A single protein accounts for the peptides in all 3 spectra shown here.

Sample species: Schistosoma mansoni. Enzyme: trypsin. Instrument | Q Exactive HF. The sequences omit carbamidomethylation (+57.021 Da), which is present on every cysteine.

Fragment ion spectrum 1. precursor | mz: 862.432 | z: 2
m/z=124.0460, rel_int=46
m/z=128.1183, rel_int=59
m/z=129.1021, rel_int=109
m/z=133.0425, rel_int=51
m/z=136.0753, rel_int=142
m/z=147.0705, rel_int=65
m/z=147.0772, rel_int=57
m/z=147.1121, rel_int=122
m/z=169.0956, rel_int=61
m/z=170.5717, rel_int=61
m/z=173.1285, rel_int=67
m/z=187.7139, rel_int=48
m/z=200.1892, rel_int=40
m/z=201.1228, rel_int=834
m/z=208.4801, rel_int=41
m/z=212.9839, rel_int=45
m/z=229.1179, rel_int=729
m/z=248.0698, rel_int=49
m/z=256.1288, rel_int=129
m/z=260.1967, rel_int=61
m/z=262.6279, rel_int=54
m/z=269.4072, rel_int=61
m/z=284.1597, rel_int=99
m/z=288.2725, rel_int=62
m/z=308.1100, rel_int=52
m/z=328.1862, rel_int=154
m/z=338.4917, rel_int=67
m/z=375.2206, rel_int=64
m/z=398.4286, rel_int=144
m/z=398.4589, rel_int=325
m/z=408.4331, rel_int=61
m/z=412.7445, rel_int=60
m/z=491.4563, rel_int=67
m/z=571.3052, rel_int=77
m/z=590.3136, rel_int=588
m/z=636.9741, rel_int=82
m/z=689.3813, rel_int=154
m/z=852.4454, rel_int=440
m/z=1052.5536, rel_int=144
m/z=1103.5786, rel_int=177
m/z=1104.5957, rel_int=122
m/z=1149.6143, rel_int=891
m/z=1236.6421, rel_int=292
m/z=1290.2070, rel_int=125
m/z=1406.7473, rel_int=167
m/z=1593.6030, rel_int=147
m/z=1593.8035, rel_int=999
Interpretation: DIVCSPSLYVSQDIK [99%]
Matched peaks: 129.1021 [y1-18], 133.0425 [Imm-C(cam)], 136.0753 [Imm-Y], 147.1121 [y1], 201.1228 [a2], 229.1179 [b2], 248.0698 [int. CS], 260.1967 [y2], 328.1862 [b3], 375.2206 [y3], 590.3136 [y5], 689.3813 [y6], 852.4454 [y7], 1052.5536 [y9], 1149.6143 [y10], 1236.6421 [y11]

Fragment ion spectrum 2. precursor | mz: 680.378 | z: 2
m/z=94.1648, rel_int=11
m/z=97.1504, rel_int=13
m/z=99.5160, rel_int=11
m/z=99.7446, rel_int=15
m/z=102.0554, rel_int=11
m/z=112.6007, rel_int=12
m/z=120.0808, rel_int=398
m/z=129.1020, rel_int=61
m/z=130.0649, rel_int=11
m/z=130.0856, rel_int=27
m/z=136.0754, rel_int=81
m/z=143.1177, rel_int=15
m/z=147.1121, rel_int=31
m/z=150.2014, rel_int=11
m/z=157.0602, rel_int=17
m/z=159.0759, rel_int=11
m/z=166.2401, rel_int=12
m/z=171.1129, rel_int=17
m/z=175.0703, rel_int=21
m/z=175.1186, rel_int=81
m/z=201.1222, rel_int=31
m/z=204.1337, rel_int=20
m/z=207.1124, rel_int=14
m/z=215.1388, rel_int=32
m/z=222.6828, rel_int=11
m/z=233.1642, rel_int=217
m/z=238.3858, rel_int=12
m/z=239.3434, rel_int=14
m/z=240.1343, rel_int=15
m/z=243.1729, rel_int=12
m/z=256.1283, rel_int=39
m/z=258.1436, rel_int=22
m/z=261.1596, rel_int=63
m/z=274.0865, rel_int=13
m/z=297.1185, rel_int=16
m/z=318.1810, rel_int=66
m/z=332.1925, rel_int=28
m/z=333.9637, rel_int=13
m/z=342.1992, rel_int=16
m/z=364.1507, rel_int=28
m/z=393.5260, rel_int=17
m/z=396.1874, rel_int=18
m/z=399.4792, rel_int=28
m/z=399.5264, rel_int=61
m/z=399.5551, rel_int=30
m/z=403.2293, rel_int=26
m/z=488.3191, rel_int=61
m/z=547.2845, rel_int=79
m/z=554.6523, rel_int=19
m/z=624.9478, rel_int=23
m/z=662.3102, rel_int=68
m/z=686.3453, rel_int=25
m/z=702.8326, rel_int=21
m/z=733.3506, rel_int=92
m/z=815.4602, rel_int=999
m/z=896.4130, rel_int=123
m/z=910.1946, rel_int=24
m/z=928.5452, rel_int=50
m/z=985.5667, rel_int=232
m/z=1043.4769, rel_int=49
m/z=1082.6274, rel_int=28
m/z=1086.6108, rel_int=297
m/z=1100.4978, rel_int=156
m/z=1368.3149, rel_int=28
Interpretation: SSVTGLPTESLLR [99%]
Matched peaks: 102.0554 [Imm-E], 143.1177 [int. GL-28], 157.0602 [b2-18], 159.0759 [int. TG], 171.1129 [int. GL], 175.0703 [b2], 175.1186 [y1], 201.1222 [int. VT], 240.1343 [int. VTG-18], 256.1283 [b3-18], 258.1436 [int. VTG], 488.3191 [y4], 815.4602 [y7], 928.5452 [y8], 985.5667 [y9], 1086.6108 [y10]
Probable second peptide in the scan: FLGFYADGSAGQK [z=2] - 147.1121 [y1], 261.1596 [b2], 318.1810 [b3], 332.1925 [y3], 403.2293 [y4], 547.2845 [y6], 662.3102 [y7], 733.3506 [y8], 896.4130 [y9], 1043.4769 [y10], 1100.4978 [y11]

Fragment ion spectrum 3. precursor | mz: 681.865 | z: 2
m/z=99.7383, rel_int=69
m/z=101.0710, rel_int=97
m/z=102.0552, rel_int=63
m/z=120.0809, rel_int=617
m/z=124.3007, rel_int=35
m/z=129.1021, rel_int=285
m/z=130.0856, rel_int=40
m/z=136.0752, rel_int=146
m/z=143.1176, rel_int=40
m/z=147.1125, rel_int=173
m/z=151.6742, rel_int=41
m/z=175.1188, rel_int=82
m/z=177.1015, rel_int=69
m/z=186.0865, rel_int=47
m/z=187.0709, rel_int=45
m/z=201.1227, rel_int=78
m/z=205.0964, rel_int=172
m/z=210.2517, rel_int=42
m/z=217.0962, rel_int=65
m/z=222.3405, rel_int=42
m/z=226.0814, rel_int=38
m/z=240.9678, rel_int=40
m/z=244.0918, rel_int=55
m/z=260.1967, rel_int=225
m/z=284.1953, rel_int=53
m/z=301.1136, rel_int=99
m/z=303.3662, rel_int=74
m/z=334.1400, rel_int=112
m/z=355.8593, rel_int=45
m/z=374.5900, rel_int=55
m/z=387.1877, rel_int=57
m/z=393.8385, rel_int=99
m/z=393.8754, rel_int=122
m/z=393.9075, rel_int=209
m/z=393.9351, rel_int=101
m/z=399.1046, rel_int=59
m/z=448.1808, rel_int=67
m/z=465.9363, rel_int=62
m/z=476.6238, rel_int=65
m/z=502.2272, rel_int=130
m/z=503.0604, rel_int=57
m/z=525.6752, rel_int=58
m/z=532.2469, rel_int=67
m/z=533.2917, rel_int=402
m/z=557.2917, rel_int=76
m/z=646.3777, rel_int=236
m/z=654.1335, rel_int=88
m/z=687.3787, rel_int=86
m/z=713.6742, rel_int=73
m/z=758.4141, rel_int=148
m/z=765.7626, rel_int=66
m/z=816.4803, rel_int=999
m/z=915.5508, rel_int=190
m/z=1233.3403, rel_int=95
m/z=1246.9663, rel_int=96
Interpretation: FGENVGLITGDIK [99%]
Matched peaks: 102.0552 [Imm-E], 120.0809 [Imm-F], 129.1021 [y1-18], 130.0856 [y1-17], 147.1125 [y1], 177.1015 [a2], 187.0709 [int. GE], 205.0964 [b2], 226.0814 [int. EN-18], 244.0918 [int. EN], 260.1967 [y2], 284.1953 [int. GLI], 301.1136 [int. GEN], 334.1400 [b3], 387.1877 [int. ITGD], 448.1808 [b4], 533.2917 [y5], 646.3777 [y6], 816.4803 [y8], 915.5508 [y9]

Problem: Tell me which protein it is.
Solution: Helicase, putative (A0A3Q0KMR1).

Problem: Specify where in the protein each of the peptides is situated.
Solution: FGENVGLITGDIK (230-242), SSVTGLPTESLLR (578-590), DIVCSPSLYVSQDIK (1295-1309).

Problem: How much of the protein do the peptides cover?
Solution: The covered part amounts to 41 of 1314 residues (3%).